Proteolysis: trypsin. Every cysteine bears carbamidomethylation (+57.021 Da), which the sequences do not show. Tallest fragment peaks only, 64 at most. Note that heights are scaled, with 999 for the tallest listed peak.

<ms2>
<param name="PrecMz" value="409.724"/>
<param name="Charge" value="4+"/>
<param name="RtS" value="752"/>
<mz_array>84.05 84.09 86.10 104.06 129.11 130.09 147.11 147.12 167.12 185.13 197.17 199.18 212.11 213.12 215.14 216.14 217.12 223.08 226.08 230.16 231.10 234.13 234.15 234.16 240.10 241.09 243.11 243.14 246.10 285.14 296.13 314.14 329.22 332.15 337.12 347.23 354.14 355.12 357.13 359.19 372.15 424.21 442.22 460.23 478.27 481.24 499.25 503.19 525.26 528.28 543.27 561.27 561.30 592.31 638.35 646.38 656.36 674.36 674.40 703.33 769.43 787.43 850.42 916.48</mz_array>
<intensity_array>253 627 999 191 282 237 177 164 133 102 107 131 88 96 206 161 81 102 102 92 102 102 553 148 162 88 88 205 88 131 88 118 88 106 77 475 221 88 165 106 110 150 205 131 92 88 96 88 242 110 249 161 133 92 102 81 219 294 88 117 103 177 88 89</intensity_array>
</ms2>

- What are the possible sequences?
  KTETTLIEQNMLSK
Confidence in the match: 0.99

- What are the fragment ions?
  y1 +K 147.11, y2 +S 234.15, y3 +L 347.23, y4 +M 478.27, y5 +N 592.31, b2 +KT 230.16, b3 +E 359.19, b4 +T 460.23, b5 +T 561.30, b6 +L 674.36, b7 +I 787.43, b8 +E 916.48, y2-H2O 216.14, y2-NH3 217.12, y3-H2O 329.22, y6-NH3 703.33, b2-NH3 213.12, b4-H2O 442.22, b5-H2O 543.27, b6-H2O 656.36, b7-H2O 769.43, a6 646.38, internal TET 332.15, internal EQN-H2O 354.14, internal EQN 372.15, internal EQNM 503.19

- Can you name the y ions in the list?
  y1, y2, y3, y4 and y5.

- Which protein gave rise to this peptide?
  UPF0174 protein HP_1588 (HP_1588, O26107, Helicobacter pylori), residues 102 to 115.

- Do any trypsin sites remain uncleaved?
  The peptide has 1, after K1.

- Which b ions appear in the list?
  b2, b3, b4, b5, b6, b7 and b8.